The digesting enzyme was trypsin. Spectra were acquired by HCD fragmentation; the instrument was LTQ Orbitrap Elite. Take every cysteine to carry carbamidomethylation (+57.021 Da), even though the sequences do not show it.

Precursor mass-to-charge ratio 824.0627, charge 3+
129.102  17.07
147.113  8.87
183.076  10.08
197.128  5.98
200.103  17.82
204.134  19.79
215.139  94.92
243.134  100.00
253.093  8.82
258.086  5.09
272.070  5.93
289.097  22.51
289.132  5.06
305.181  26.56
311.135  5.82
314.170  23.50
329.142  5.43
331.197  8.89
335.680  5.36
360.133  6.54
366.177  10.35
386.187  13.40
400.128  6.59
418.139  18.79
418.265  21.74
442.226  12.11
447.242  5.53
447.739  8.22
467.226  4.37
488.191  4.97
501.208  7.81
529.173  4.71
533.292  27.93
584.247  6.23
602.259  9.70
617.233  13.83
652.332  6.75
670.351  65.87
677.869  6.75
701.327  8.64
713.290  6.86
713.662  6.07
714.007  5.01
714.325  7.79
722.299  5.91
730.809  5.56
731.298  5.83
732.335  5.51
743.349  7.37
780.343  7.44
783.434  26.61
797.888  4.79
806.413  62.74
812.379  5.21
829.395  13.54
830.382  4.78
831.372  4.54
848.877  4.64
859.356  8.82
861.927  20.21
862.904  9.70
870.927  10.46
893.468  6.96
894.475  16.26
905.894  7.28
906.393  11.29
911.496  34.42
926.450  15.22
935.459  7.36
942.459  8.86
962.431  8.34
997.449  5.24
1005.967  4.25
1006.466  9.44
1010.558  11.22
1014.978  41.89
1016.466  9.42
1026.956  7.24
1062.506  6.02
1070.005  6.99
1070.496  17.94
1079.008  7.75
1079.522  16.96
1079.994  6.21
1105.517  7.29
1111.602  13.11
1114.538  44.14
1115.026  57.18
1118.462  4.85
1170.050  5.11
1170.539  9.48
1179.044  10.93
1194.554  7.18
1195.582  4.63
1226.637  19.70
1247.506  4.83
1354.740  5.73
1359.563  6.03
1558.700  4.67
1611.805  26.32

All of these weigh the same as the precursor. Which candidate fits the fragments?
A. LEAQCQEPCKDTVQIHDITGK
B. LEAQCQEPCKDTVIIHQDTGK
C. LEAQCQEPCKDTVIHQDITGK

A. Ion types: b and y; matched: 29 for A, 24 for B and 27 for C.

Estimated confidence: 0.99
Ion assignments: 243.134 -> b2 | 215.139 -> a2 | 670.351 -> y6 | 806.413 -> y14^2 | 1014.978 -> y17^2 | 911.496 -> y8 | 533.292 -> y5 | 783.434 -> y7 | 305.181 -> y3 | 1611.805 -> y14 | 314.170 -> b3 | 289.097 -> int QC | 418.265 -> y4 | 861.927 -> y15-18^2 | 204.134 -> y2 | 1226.637 -> y11 | 418.139 -> int CQE | 1070.496 -> y18-17^2 | 200.103 -> int AQ | 129.102 -> y1-18 | 894.475 -> y8-17 | 926.450 -> y16-17^2 | 386.187 -> int PCK | 1111.602 -> y10 | 442.226 -> b4 | 1010.558 -> y9 | 1179.044 -> y20^2 | 870.927 -> y15^2 | 366.177 -> int IHD | 602.259 -> b5 | 1170.539 -> y20-17^2 | 1006.466 -> y17-17^2 | 147.113 -> y1 | 253.093 -> int HD | 859.356 -> b7 | 701.327 -> int PCKDTV | 447.739 -> y8-17^2 | 501.208 -> int PCKD | 1079.008 -> y18^2 | 780.343 -> b13^2 | 743.349 -> y19^3 | 1105.517 -> y19-18^2 | 1026.956 -> b17^2 | 1070.005 -> y18-18^2 | 713.290 -> b6-17 | 677.869 -> y12^2 | 400.128 -> int CQE-18 | 360.133 -> int AQC | 584.247 -> b5-18 | 1359.563 -> b11 | 722.299 -> b12-17^2 | 1354.740 -> y12 | 730.809 -> b12^2 | 447.242 -> y8-18^2 | 335.680 -> y6^2 | 1170.050 -> y20-18^2 | 289.132 -> int CK | 488.191 -> int AQCQ | 797.888 -> y14-17^2 | 467.226 -> int HDIT | 1005.967 -> y17-18^2